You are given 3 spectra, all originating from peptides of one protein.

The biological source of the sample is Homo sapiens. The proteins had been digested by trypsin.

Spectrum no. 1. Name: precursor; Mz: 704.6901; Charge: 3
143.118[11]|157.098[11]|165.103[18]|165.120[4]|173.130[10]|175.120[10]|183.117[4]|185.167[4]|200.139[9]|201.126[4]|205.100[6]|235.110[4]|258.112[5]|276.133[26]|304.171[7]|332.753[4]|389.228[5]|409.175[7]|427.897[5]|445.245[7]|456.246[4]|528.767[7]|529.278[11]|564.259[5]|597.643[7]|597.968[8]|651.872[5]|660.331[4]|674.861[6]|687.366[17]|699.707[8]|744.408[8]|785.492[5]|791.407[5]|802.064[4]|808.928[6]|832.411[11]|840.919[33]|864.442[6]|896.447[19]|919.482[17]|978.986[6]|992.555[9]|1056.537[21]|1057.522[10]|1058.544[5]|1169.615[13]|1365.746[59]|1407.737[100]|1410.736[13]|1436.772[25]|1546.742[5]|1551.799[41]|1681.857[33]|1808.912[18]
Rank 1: GVFQEDAPVIHQEM[+15.9949]IGGLR (0.99)
Labelled peaks:
m/z 157.098: b2
m/z 175.120: y1
m/z 258.112: internal QE
m/z 276.133: internal FQ
m/z 304.171: b3
m/z 528.767: y9^2
m/z 674.861: y12-NH3^2
m/z 791.407: y7
m/z 808.928: y15-CH4SO^2
m/z 832.411: y15-NH3^2
m/z 840.919: y15^2
m/z 896.447: y16-NH3^2
m/z 919.482: y8
m/z 1056.537: b10
m/z 1169.615: y10
m/z 1365.746: y12
m/z 1436.772: y13
m/z 1551.799: y14
m/z 1808.912: y16

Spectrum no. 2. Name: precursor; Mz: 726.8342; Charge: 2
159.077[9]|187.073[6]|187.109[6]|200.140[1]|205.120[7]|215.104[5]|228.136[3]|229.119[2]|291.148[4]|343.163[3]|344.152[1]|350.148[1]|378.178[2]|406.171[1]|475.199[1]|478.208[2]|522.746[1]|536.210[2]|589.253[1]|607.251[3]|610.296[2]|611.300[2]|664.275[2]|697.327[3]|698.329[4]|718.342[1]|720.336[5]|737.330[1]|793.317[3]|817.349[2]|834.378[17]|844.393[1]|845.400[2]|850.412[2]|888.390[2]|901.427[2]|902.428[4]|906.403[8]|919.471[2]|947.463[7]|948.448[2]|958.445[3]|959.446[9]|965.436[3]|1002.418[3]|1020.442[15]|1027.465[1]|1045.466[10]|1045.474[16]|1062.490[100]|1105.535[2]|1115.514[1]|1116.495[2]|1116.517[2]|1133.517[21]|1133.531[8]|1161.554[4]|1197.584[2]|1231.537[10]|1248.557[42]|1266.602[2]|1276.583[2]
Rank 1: DAPDHQELNLDVS (0.99)
Labelled peaks:
m/z 159.077: a2
m/z 187.073: b2
m/z 187.109: y2-H2O
m/z 205.120: y2
m/z 343.163: internal NLD
m/z 350.148: internal PDH
m/z 478.208: internal PDHQ
m/z 536.210: b5
m/z 607.251: internal PDHQE
m/z 664.275: b6
m/z 720.336: internal PDHQEL
m/z 793.317: b7
m/z 888.390: b8-H2O
m/z 906.403: b8
m/z 1020.442: b9
m/z 1105.535: a10
m/z 1115.514: b10-H2O
m/z 1116.495: b10-NH3
m/z 1133.517: b10
m/z 1231.537: b11-NH3
m/z 1248.557: b11
m/z 1266.602: y11

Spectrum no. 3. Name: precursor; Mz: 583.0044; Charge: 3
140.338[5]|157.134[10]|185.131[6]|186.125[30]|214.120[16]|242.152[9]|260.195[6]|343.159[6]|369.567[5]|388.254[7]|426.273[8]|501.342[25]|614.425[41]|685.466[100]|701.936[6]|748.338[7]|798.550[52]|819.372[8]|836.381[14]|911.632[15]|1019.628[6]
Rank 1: NVEATSYALLALLQLK (0.99)
Labelled peaks:
m/z 157.134: internal AL-CO
m/z 185.131: internal AL
m/z 186.125: a2
m/z 214.120: b2
m/z 242.152: internal LQ
m/z 260.195: y2
m/z 343.159: b3
m/z 388.254: y3
m/z 426.273: internal ALLQ
m/z 501.342: y4
m/z 614.425: y5
m/z 685.466: y6
m/z 798.550: y7
m/z 836.381: b8
m/z 911.632: y8

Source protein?
Complement C3 (C3, P01024).